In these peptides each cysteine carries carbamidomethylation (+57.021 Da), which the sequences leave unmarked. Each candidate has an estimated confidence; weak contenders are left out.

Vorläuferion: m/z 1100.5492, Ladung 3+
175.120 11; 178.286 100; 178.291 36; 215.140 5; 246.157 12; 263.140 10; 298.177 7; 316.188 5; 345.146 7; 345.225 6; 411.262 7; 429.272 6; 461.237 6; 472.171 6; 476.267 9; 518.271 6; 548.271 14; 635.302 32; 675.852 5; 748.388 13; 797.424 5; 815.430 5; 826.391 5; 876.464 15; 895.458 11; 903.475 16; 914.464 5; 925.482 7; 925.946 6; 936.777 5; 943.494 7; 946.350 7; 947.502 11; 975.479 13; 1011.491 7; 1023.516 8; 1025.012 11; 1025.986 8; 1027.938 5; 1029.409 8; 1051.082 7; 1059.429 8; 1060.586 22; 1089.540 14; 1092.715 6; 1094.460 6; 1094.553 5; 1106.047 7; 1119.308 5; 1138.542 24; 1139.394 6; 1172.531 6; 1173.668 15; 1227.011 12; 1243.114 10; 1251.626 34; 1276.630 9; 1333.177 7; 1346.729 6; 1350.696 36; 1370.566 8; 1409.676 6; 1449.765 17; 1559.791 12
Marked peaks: y4 461.237 | y5 548.271 | y6 635.302 | y7 748.388 | y8 895.458 | y9 1023.516 | y10 1138.542 | y11 1251.626 | y12 1350.696 | y12^2 675.852 | y13 1449.765 | y23^2 1243.114 | b2 215.140 | b3 316.188 | b4 429.272 | b7 815.430 | b8 943.494 | b12 1409.676 | b3-H2O 298.177 | b4-H2O 411.262 | b7-H2O 797.424 | b8-H2O 925.482 | prec-H2O^3 1094.553
Proposed peptide: TLTIWEAQFGDFANGAQVVIDQFISSGEQK (99%)
Chemical formula: C149H223N37O48
Precursor mass error: +3.4 ppm
Bonds covered: 16 of 29
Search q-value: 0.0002
Species: Escherichia coli
Neutral mass: 3298.626 Da
Order not fixed by the main ion series: T1-L2, W5-A7, F9-F12, A13-Q17, G27-K30

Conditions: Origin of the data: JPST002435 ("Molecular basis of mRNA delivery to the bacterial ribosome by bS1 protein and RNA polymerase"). The sample originates from Escherichia coli. The sample: fraction: peptide SEC fraction 7. Digest: trypsin. Spectra were recorded on Orbitrap Fusion Lumos using HCD fragmentation.